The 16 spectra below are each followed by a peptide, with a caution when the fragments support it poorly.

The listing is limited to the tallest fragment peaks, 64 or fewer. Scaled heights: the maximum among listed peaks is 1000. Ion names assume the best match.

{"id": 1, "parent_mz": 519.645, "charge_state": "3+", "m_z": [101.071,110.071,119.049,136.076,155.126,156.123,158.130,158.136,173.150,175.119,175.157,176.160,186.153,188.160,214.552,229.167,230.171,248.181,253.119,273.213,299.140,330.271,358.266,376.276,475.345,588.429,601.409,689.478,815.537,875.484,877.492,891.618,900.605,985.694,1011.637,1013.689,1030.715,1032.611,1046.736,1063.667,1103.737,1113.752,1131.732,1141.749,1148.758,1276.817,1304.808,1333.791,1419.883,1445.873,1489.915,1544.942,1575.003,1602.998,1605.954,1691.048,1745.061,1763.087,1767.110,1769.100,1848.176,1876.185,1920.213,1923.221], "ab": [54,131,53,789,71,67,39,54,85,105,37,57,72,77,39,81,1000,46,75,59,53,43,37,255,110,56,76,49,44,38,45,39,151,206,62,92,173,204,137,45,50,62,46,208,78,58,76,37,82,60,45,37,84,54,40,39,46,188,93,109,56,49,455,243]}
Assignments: 253.12 [y2], 358.27 [b2(2+)], 900.61 [b4], 1013.69 [b5], 1141.75 [b6], 1304.81 [b7], 330.27 [a1], 985.69 [a5], 1113.75 [a6], 1276.82 [a7], 101.07 [immonium Q], 136.08 [immonium Y], 230.17 [intact tag]
Hits:
- K[+229.1629]K[+229.1629]ANLQYYA (confidence 55%)
- [+229.1629]-KK[+229.1629]ANLQYYA (confidence 10%)
The fragments leave the site open.

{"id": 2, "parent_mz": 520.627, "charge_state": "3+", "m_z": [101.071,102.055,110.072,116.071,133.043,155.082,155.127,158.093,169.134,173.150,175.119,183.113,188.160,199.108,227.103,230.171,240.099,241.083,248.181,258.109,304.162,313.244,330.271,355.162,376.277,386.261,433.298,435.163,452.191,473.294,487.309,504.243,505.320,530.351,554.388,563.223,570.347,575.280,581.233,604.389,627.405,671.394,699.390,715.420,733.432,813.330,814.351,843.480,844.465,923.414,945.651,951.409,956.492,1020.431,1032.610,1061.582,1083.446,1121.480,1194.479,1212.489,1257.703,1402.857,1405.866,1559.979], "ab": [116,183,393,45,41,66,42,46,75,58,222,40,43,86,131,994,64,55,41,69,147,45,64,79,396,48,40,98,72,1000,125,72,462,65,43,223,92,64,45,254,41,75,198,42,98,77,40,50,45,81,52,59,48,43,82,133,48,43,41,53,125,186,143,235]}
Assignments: 376.28 [y1], 505.32 [y2], 604.39 [y3], 733.43 [y4], 473.29 [b2], 570.35 [b3], 699.39 [b4], 956.49 [b6], 487.31 [y2-H2O], 715.42 [y4-H2O], 843.48 [y5-H2O], 844.47 [y5-NH3], 330.27 [a1], 671.39 [a4], 355.16 [internal PEQ], 101.07 [immonium Q], 102.06 [immonium E], 230.17 [intact tag]
Hits:
- K[+229.1629]DPEQEVEK[+229.1629] (confidence 95%)
PTMs: a TMT 6/10/11-plex tag on K1 and a TMT 6/10/11-plex tag on K9
Elemental formula: C62[13C]8H116N14[15N]2O23
Intensity explained: 52%

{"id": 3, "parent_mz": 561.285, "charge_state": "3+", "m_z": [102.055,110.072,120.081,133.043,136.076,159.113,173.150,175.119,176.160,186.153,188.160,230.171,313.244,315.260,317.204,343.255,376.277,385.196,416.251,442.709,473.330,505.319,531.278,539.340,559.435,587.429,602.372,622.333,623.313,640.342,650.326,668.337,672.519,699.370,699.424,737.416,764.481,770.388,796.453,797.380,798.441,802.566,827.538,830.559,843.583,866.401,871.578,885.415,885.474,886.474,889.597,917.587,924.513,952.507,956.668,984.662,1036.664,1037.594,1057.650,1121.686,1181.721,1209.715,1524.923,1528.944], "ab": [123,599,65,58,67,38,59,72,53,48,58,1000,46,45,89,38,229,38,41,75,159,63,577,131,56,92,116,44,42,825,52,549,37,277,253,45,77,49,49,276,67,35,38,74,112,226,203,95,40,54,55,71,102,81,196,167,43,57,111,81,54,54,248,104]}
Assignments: 539.34 [y2], 699.37 [y3], 798.44 [y4], 885.47 [y5], 416.25 [b1], 531.28 [b2], 668.34 [b3], 797.38 [b4], 442.71 [b5(2+)], 650.33 [b3-H2O], 866.40 [b5-H2O], 640.34 [a3], 102.06 [immonium E], 110.07 [immonium H], 133.04 [immonium C(cam)], 136.08 [immonium Y], 230.17 [intact tag]
Hits:
- [+229.1629]-WDHESVC[+57.0215]K[+229.1629]Y (confidence 99%)
PTMs: a TMT 6/10/11-plex tag on the N-terminus, carbamidomethylation on C7 and a TMT 6/10/11-plex tag on K8
Elemental formula: C70[13C]8H114N16[15N]2O21S
Intensity explained: 56%

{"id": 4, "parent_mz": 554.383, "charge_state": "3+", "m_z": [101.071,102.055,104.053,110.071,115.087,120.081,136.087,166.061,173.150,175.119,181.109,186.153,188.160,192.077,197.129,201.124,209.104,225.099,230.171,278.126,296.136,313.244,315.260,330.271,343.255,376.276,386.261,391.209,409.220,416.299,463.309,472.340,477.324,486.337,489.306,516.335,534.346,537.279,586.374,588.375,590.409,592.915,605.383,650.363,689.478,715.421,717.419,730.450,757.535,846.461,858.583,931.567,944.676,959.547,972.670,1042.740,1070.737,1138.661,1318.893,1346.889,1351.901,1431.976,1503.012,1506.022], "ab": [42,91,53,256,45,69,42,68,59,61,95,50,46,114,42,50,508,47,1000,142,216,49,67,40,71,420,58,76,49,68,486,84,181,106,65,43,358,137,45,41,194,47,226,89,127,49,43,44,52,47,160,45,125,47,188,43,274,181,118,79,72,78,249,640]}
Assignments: 376.28 [y1], 477.32 [y2], 590.41 [y3], 689.48 [y4], 343.26 [b1], 757.54 [b3], 858.58 [b4], 486.34 [b5(2+)], 1070.74 [b6], 315.26 [a1], 1042.74 [a6], 230.17 [intact tag]
Hits:
- [+229.1629]-LGK[+229.1629]TIVITK[+229.1629] as its M+1 isotope (confidence 99%)
PTMs: a TMT 6/10/11-plex tag on the N-terminus, a TMT 6/10/11-plex tag on K3 and a TMT 6/10/11-plex tag on K9
Elemental formula: C69[13C]12H145N14[15N]3O18
Intensity explained: 31%

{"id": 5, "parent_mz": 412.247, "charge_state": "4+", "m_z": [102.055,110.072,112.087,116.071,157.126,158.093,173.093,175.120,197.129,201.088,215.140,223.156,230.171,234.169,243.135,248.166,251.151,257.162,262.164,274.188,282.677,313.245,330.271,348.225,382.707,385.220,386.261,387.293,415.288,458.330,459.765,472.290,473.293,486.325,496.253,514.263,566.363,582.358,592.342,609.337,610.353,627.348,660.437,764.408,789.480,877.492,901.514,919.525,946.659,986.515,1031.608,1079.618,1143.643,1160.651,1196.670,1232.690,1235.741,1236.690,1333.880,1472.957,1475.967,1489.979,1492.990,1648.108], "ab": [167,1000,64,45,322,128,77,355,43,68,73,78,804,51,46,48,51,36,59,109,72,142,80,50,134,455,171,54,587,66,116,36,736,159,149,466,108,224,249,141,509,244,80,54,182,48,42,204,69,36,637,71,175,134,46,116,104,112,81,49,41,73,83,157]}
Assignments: 175.12 [y1], 660.44 [y3], 789.48 [y4], 459.77 [y5(2+)], 1031.61 [y6], 1160.65 [y7], 415.29 [b2], 486.33 [b3], 158.09 [y1-NH3], 387.29 [a2], 458.33 [a3], 102.06 [immonium E], 112.09 [immonium R-NH3], 230.17 [intact tag]
Hits:
- GK[+229.1629]AELEEQK[+229.1629]R (confidence 99%)
PTMs: a TMT 6/10/11-plex tag on K2 and a TMT 6/10/11-plex tag on K9
Elemental formula: C65[13C]8H126N18[15N]2O22
Intensity explained: 32%

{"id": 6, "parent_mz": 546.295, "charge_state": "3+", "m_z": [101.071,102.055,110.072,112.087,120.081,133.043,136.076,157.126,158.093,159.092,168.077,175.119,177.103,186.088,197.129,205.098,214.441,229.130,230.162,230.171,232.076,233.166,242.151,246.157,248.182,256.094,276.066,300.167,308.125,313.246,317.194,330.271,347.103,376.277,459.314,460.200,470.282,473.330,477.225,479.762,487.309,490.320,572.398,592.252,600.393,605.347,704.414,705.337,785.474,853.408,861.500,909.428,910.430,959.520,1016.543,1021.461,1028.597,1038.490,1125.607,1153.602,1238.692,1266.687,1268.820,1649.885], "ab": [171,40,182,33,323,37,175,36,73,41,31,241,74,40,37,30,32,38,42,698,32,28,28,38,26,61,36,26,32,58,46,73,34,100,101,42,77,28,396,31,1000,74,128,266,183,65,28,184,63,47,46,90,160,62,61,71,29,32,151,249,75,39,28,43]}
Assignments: 175.12 [y1], 246.16 [y2], 317.19 [y3], 477.23 [y4], 592.25 [y5], 705.34 [y6], 909.43 [y8], 487.31 [b2], 600.39 [b3], 785.47 [b5], 158.09 [y1-NH3], 229.13 [y2-NH3], 300.17 [y3-NH3], 460.20 [y4-NH3], 470.28 [b2-NH3], 1028.60 [b7-NH3], 330.27 [a1], 459.31 [a2], 572.40 [a3], 177.10 [internal GF-CO], 186.09 [internal QG], 205.10 [internal GF], 232.08 [internal C[+57.0215]A], 242.15 [internal IQ], 276.07 [internal DC[+57.0215]], 347.10 [internal DC[+57.0215]A], 101.07 [immonium Q], 102.06 [immonium E], 112.09 [immonium R-NH3], 120.08 [immonium F], 133.04 [immonium C(cam)], 230.17 [intact tag]
Hits:
- K[+229.1629]EIQGFLDC[+57.0215]AAR (confidence 50%)
- [+229.1629]-KEIQGFLDC[+57.0215]AAR (confidence 50%)
The fragments leave the site open.

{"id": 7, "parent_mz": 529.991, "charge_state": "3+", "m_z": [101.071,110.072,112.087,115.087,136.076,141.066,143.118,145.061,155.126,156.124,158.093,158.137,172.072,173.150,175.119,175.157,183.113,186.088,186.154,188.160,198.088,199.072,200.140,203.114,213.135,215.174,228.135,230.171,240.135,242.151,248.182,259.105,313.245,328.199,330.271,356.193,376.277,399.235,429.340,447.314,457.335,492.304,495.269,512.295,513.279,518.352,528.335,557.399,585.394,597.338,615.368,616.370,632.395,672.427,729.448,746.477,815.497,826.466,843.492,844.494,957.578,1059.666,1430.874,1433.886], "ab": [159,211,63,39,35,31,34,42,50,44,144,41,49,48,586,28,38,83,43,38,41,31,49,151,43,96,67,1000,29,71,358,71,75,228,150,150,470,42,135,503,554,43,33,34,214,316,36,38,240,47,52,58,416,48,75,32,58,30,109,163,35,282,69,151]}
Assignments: 376.28 [y1], 447.31 [y2], 518.35 [y3], 632.40 [y4], 457.34 [b2], 585.39 [b3], 672.43 [b4], 729.45 [b5], 843.49 [b6], 615.37 [y4-NH3], 826.47 [b6-NH3], 330.27 [a1], 429.34 [a2], 557.40 [a3], 815.50 [a6], 259.11 [internal SGN], 101.07 [immonium Q], 230.17 [intact tag]
Hits:
- K[+229.1629]VQSGNINAAK[+229.1629] (confidence 95%)
PTMs: a TMT 6/10/11-plex tag on K1 and a TMT 6/10/11-plex tag on K11
Elemental formula: C63[13C]8H124N18[15N]2O20
Intensity explained: 51%

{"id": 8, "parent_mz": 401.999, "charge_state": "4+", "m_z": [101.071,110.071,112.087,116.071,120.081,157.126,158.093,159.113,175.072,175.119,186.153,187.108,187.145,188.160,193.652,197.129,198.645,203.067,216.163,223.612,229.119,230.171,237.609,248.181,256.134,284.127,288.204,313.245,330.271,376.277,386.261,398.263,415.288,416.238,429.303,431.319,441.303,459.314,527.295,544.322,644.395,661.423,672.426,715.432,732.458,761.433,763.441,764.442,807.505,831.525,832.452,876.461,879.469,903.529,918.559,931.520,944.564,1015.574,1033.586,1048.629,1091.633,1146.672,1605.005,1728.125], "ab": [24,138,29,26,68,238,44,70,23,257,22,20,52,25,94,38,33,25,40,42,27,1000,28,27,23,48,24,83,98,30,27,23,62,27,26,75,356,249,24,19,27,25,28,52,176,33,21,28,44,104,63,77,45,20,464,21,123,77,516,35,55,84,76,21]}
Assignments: 175.12 [y1], 661.42 [y3], 732.46 [y4], 831.53 [y5], 918.56 [y6], 1033.59 [y7], 1146.67 [y8], 459.31 [b2], 944.56 [b7], 158.09 [y1-NH3], 644.40 [y3-NH3], 715.43 [y4-NH3], 1015.57 [y7-H2O], 441.30 [b2-H2O], 330.27 [a1], 431.32 [a2], 159.11 [internal SV-CO], 175.07 [internal DS-CO], 187.11 [internal SV], 203.07 [internal DS], 229.12 [internal LD], 429.30 [internal AK[+229.1629]], 112.09 [immonium R-NH3], 230.17 [intact tag]
Hits:
- [+229.1629]-KTLDSVAK[+229.1629]ER (confidence 95%)
PTMs: a TMT 6/10/11-plex tag on the N-terminus and a TMT 6/10/11-plex tag on K8
Elemental formula: C64[13C]8H127N17[15N]2O21
Intensity explained: 68%

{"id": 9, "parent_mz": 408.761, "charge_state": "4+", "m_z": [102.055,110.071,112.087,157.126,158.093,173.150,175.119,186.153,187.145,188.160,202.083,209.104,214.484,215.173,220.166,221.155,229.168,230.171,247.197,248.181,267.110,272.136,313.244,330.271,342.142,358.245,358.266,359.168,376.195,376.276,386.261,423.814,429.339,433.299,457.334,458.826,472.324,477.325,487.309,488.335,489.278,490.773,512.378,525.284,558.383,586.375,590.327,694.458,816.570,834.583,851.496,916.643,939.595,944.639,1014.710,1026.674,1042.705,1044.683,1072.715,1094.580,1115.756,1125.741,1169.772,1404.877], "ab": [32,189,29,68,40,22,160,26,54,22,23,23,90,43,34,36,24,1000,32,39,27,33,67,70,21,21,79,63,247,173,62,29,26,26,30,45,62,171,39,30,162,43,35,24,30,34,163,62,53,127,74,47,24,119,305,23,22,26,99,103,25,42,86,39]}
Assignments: 175.12 [y1], 376.20 [y3], 489.28 [y4], 590.33 [y5], 358.27 [b1], 457.33 [b2], 229.17 [b2(2+)], 586.38 [b3], 472.32 [b4(2+)], 1042.71 [b5], 158.09 [y1-NH3], 272.14 [y2-NH3], 359.17 [y3-NH3], 220.17 [b2-H2O(2+)], 1125.74 [b6-H2O], 330.27 [a1], 429.34 [a2], 558.38 [a3], 1014.71 [a5], 102.06 [immonium E], 112.09 [immonium R-NH3], 230.17 [intact tag]
Hits:
- [+229.1629]-KVEK[+229.1629]VTISNR (confidence 65%)
- K[+229.1629]VEK[+229.1629]VTISNR (confidence 30%)
The fragments leave the site open.

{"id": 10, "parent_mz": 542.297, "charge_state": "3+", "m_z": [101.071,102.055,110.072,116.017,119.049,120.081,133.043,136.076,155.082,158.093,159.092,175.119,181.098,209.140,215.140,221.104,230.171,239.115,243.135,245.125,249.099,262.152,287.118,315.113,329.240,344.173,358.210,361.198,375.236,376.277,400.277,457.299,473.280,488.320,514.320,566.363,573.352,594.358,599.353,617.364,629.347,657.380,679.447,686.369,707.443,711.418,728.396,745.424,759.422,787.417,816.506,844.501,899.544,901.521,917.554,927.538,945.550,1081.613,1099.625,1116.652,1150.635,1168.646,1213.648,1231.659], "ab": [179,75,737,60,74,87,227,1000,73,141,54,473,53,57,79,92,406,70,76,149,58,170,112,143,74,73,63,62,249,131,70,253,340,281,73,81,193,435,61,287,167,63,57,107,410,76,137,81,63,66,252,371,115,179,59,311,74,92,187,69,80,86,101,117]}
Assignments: 175.12 [y1], 361.20 [y2], 573.35 [y4], 400.28 [b2], 457.30 [b3], 514.32 [b4], 629.35 [b5], 686.37 [b6], 787.42 [b7], 158.09 [y1-NH3], 344.17 [y2-NH3], 759.42 [a7], 101.07 [immonium Q], 110.07 [immonium H], 159.09 [immonium W], 230.17 [intact tag]
Hits:
- [+229.1629]-GIGGDGTQHVLWR (confidence 99%)
PTMs: a TMT 6/10/11-plex tag on the N-terminus
Elemental formula: C69[13C]4H114N21[15N]O20
Intensity explained: 29%

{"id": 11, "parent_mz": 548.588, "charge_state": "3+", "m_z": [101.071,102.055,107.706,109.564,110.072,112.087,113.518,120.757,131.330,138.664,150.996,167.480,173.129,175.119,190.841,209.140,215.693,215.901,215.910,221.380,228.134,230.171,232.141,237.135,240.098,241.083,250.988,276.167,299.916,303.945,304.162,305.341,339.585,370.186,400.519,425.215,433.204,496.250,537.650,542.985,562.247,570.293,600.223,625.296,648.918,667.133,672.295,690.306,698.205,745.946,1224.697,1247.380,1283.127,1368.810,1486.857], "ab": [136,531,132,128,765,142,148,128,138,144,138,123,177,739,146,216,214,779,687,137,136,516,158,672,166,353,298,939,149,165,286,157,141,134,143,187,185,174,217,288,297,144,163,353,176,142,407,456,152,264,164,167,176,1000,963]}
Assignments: 175.12 [y1], 304.16 [y2], 433.20 [y3], 562.25 [y4], 690.31 [y5], 237.14 [b2], 425.22 [b4], 496.25 [b5], 625.30 [b6], 672.30 [y5-H2O], 209.14 [a2], 101.07 [immonium Q], 102.06 [immonium E], 110.07 [immonium H], 112.09 [immonium R-NH3]
Hits:
- HVSTAEETVQEEER (confidence 99%)
PTMs: none
Elemental formula: C66H106N20O29
Intensity explained: 34%

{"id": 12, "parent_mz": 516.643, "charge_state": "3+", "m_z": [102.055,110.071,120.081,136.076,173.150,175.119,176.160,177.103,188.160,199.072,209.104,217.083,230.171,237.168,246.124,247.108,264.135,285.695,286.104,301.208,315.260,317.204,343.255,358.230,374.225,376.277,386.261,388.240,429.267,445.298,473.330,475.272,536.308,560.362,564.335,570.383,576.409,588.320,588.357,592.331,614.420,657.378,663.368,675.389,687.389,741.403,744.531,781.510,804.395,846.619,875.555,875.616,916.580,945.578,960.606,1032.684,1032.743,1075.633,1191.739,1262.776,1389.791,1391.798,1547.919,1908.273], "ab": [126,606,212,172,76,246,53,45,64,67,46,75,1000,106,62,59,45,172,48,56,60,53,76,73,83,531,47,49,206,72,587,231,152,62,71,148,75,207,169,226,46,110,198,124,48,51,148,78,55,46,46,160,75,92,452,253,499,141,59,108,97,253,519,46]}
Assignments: 175.12 [y1], 744.53 [y4], 960.61 [y6], 1075.63 [y7], 317.20 [b1], 374.23 [b2], 588.32 [b4], 804.40 [b6], 614.42 [y3-NH3], 445.30 [a3], 1547.92 [p], 102.06 [immonium E], 230.17 [intact tag]
Hits:
- [+229.1629]-SGVN[+0.9840]SELVK[+229.1629]R (confidence 85%)
PTMs: a TMT 6/10/11-plex tag on the N-terminus, deamidation on N4 and a TMT 6/10/11-plex tag on K9
Elemental formula: C61[13C]8H120N16[15N]2O21
Intensity explained: 31%

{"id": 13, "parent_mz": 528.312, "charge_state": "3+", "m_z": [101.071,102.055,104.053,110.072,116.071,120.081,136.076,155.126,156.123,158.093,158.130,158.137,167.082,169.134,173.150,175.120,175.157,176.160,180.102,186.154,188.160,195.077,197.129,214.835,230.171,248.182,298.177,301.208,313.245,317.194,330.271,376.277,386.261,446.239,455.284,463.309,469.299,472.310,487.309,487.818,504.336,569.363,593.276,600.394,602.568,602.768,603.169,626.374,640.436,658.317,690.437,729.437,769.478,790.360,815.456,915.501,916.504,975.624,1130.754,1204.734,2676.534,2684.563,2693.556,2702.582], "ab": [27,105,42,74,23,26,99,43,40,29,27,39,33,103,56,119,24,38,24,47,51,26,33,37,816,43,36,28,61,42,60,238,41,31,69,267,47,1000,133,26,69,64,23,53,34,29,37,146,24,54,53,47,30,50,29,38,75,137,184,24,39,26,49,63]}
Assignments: 376.28 [y1], 463.31 [y2], 626.37 [y3], 915.50 [y6], 472.31 [b2], 569.36 [b3], 769.48 [b5], 455.28 [b2-NH3], 330.27 [a1], 298.18 [internal PVT], 136.08 [immonium Y], 230.17 [intact tag]
Hits:
- K[+229.1629]NPVTSTYSK[+229.1629] (confidence 95%)
PTMs: a TMT 6/10/11-plex tag on K1 and a TMT 6/10/11-plex tag on K10
Elemental formula: C65[13C]8H121N15[15N]2O21
Intensity explained: 52%

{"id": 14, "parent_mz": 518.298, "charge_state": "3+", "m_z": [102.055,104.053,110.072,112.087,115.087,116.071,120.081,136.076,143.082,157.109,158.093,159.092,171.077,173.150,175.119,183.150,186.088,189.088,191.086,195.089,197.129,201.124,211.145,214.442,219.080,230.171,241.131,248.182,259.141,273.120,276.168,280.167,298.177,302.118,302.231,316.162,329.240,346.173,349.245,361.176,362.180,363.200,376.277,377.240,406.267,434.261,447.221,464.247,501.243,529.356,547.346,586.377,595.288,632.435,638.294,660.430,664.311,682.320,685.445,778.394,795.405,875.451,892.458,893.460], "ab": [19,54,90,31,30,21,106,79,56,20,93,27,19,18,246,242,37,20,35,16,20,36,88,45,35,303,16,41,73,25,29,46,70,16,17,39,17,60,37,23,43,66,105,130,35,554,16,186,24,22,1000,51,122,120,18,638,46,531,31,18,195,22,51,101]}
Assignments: 175.12 [y1], 276.17 [y2], 363.20 [y3], 464.25 [y4], 595.29 [y5], 682.32 [y6], 795.41 [y7], 892.46 [y8], 377.24 [b1], 434.26 [b2], 547.35 [b3], 660.43 [b4], 157.11 [y1-H2O], 158.09 [y1-NH3], 259.14 [y2-NH3], 346.17 [y3-NH3], 447.22 [y4-NH3], 664.31 [y6-H2O], 349.25 [a1], 406.27 [a2], 632.44 [a4], 171.08 [internal TS-H2O], 183.15 [internal LP-CO], 189.09 [internal TS], 191.09 [internal SM-CO], 201.12 [internal LS], 211.15 [internal LP], 219.08 [internal SM], 280.17 [internal PLS-H2O], 298.18 [internal PLS], 104.05 [immonium M], 112.09 [immonium R-NH3], 120.08 [immonium F], 230.17 [intact tag], 893.46 [y8+i]
Hits:
- [+229.1629]-FGLLPLSMTSTR as its M+1 isotope (confidence 99%)
PTMs: a TMT 6/10/11-plex tag on the N-terminus
Elemental formula: C67[13C]4H119N16[15N]O19S
Intensity explained: 85%

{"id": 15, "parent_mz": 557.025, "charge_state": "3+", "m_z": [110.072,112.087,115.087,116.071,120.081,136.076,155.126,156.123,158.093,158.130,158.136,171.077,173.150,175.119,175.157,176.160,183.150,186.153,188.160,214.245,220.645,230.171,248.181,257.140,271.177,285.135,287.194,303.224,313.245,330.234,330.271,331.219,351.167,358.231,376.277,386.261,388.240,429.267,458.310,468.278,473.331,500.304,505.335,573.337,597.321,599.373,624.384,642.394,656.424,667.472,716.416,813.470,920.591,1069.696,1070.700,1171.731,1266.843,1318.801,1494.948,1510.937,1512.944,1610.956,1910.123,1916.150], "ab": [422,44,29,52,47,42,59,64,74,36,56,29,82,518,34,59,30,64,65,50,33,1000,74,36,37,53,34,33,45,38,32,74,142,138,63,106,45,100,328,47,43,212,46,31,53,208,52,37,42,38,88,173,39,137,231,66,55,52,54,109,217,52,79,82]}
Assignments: 175.12 [y1], 1069.70 [y7], 358.23 [b1], 429.27 [b2], 500.30 [b3], 599.37 [b4], 158.09 [y1-NH3], 330.23 [a1], 667.47 [internal PLVK[+229.1629]], 112.09 [immonium R-NH3], 230.17 [intact tag], 1070.70 [y7+i]
Hits:
- [+229.1629]-QAAVPLVK[+229.1629]VER as its M+1 isotope (confidence 99%)
PTMs: a TMT 6/10/11-plex tag on the N-terminus and a TMT 6/10/11-plex tag on K8
Elemental formula: C70[13C]8H136N18[15N]2O19
Intensity explained: 42%

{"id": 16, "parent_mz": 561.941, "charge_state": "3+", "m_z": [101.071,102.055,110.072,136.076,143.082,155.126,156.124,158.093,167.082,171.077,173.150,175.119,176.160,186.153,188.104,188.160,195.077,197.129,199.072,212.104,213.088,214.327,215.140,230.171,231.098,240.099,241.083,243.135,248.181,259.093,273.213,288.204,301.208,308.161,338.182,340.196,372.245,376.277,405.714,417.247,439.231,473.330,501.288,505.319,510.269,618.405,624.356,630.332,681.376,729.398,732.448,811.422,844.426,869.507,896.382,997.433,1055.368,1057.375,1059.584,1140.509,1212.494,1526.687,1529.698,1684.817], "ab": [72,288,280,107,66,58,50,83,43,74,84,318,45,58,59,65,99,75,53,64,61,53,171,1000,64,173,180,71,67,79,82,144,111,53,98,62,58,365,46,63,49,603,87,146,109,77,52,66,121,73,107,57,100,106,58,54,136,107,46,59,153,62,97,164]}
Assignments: 376.28 [y1], 473.33 [y2], 405.71 [y5(2+)], 301.21 [b1], 372.25 [b2], 501.29 [b3], 630.33 [b4], 273.21 [a1], 102.06 [immonium E], 230.17 [intact tag]
Hits:
- [+229.1629]-AAEEEDEADPK[+229.1629] with a sodium ion in place of a proton (+21.982 Da); the site is not settled (confidence 90%)

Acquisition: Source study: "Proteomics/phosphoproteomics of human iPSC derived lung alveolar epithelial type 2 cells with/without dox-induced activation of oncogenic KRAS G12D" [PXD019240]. Source species: Homo sapiens. The digest was prepared with trypsin. Instrument of acquisition: Q Exactive HF-X. Processing: isotope clusters collapsed and converted to charge 1; other peaks left as measured.